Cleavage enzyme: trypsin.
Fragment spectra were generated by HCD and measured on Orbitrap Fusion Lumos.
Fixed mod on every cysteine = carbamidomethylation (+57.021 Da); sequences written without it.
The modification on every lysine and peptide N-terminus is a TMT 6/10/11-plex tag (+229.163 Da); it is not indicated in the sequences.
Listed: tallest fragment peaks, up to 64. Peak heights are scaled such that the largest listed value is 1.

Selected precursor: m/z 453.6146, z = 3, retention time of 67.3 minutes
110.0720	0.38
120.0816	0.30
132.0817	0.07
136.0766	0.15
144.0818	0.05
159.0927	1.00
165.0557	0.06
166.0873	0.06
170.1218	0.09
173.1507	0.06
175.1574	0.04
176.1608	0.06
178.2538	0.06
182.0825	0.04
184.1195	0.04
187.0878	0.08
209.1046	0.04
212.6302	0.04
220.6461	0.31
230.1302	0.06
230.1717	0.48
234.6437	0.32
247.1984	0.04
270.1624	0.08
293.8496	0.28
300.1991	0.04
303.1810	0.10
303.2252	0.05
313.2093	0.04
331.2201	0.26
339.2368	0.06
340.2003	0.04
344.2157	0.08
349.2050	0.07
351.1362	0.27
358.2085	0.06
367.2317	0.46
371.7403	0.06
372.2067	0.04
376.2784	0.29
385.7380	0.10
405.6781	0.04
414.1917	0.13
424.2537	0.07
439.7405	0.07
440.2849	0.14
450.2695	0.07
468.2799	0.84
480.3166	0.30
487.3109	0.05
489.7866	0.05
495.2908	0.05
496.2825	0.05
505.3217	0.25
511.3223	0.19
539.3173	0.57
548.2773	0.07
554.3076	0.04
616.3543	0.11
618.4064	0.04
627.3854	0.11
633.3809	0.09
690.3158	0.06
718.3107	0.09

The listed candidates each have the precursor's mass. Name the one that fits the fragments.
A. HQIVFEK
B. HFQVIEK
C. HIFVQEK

C
Totals of matched b and y ions: 5 for A, 5 for B and 7 for C.

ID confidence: very high
Peaks accounted for:
mz,ion
110.0720,imm(H)
120.0816,imm(F)
184.1195,b1 2+
230.1717,tag ion
339.2368,a1
367.2317,b1
376.2784,y1
480.3166,b2
487.3109,y2-H2O
505.3217,y2
616.3543,y3-NH3
627.3854,b3
633.3809,y3